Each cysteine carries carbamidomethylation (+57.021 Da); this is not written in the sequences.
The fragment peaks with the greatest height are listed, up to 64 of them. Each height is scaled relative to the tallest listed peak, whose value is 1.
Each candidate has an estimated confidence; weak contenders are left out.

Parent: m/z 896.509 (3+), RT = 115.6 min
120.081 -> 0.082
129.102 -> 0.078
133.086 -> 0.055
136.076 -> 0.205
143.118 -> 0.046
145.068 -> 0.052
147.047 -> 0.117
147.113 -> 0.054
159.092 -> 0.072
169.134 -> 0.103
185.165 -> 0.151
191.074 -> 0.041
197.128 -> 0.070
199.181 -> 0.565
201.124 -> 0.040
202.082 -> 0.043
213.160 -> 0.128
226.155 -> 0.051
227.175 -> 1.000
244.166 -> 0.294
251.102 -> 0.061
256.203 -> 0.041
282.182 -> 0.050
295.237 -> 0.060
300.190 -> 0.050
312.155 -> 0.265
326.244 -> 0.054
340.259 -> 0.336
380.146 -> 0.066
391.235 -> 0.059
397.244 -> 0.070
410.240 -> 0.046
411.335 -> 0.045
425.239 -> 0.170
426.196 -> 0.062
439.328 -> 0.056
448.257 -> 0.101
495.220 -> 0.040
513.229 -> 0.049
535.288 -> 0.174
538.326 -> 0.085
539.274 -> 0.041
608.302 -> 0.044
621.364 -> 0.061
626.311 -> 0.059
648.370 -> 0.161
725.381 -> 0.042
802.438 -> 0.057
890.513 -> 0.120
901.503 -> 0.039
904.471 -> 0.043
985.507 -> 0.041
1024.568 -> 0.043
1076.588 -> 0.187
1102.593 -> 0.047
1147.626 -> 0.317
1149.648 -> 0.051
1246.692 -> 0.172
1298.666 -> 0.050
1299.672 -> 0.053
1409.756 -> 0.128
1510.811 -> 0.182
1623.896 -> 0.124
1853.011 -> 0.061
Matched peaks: y1 (147.113) | y2 (244.166) | y3 (391.235) | y4 (448.257) | y5 (535.288) | y6 (648.370) | y7 (890.513) | y8 (1076.588) | y9 (1147.626) | y10 (1246.692) | y11 (1409.756) | y12 (1510.811) | y13 (1623.896) | y17²⁺ (1024.568) | b2 (227.175) | b3 (340.259) | b4 (439.328) | y1-H2O (129.102) | y2-H2O (226.155) | a2 (199.181) | a4 (411.335) | int. PV-CO (169.134) | int. IV-CO (185.165) | int. PV (197.128) | int. IS (201.124) | int. SN (202.082) | int. IV (213.160) | int. IVS-H2O (282.182) | int. IVS (300.190) | int. PVD (312.155) | int. LIV (326.244) | int. PVDI (425.239) | int. PVDIL (538.326) | Imm-F (120.081) | Imm-Y (136.076) | Imm-W (159.092)
Best match: LLIVSNPVDILTYVAWK[Glutaryl]ISGFPK
Confidence in the match: 90%
Competing matches: none close
Calculated monoisotopic mass: 2686.4986 Da | Share of listed intensity explained: 80% | Measured neutral mass: 2686.505 Da

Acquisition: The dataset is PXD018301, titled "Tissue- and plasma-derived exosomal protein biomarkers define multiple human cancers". Species listed for the study: Homo sapiens and Mus musculus. Sample conditions: strain: 4T1 (breast cancer cell line); material: exosomes from cell culture supernatant; extract: sequential ultracentrifugation, tryptic digest. The proteins underwent trypsin digestion. Fragmentation used: HCD.